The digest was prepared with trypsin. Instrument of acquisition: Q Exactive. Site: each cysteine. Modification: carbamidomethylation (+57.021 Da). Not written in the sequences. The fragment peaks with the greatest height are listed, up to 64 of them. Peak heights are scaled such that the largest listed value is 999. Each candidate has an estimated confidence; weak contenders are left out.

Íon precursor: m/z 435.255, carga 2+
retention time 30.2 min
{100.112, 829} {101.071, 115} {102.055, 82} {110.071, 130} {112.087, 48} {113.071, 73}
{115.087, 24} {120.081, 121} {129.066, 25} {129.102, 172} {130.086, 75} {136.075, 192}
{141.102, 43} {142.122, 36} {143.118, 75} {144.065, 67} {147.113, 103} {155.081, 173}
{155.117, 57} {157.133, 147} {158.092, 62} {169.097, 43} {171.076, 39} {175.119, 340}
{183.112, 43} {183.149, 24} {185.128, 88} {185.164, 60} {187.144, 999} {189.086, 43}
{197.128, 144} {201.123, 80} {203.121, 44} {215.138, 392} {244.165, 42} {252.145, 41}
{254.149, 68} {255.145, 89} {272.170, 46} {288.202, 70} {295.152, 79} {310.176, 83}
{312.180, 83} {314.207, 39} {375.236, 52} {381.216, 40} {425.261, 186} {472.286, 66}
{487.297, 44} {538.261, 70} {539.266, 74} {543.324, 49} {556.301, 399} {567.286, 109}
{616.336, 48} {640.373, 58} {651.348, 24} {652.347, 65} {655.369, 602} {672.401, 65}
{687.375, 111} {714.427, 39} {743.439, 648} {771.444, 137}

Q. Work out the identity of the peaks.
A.
- 175.12: y1 +R
- 312.18: y2 +H
- 425.26: y3 +I
- 556.30: y4 +M
- 655.37: y5 +V
- 215.14: b2 +TL
- 314.21: b3 +V
- 158.09: y1-NH3
- 295.15: y2-NH3
- 197.13: b2-H2O
- 187.14: a2
- 110.07: Imm-H
- 112.09: Imm-R-NH3

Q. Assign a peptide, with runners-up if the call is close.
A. TLVMIHR
Estimated confidence: very high

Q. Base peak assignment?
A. The signal at m/z 187.144 is annotated a2: the first 2 residues (TL), charge 1+, minus CO.

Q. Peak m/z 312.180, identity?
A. m/z 312.180 is assigned as y2, that is, the last 2 residues (HR), charge 1+.